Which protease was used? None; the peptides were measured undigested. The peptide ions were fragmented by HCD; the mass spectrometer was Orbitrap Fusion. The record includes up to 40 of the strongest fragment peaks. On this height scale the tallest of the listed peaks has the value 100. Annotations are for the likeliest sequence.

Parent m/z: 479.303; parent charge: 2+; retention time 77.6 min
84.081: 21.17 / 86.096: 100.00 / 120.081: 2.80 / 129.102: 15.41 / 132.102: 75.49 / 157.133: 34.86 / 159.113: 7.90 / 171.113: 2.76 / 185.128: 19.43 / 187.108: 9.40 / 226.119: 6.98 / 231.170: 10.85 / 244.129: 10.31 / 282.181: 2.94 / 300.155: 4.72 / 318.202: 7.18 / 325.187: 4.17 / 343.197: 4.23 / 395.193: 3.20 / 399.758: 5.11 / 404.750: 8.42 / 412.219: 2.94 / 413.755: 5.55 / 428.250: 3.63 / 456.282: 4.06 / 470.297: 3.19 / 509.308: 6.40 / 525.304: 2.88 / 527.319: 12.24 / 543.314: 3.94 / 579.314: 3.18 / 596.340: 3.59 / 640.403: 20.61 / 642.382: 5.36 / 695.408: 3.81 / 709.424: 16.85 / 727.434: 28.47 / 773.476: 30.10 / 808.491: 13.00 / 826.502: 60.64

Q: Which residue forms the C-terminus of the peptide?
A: That is leucine or isoleucine (L/I).

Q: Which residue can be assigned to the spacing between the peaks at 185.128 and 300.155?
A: The residue mass of aspartate (D) is 115.027, which matches the gap of 115.027.

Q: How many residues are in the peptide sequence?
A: Length: 9 residues.

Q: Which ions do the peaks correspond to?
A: 84.08 [imm. K-NH3]; 86.10 [imm. L/I]; 132.10 [y1]; 157.13 [a2]; 159.11 [internal SV-CO]; 185.13 [b2]; 187.11 [internal SV]; 231.17 [y2]; 244.13 [internal DK]; 300.16 [b3]; 318.20 [y3]; 343.20 [internal DKV]; 404.75 [b8-H2O(2+)]; 413.76 [b8(2+)]; 428.25 [b4]; 456.28 [internal LDKV]; 470.30 [parent-H2O(2+)]; 509.31 [b5-H2O]; 527.32 [b5]; 640.40 [b6]; 709.42 [b7-H2O]; 727.43 [b7]; 773.48 [y7]; 808.49 [b8-H2O]; 826.50 [b8]

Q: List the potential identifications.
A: ALDKVLSVI, probability 0.99

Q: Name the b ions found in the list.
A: b2, b3, b4, b5, b6, b7 and b8.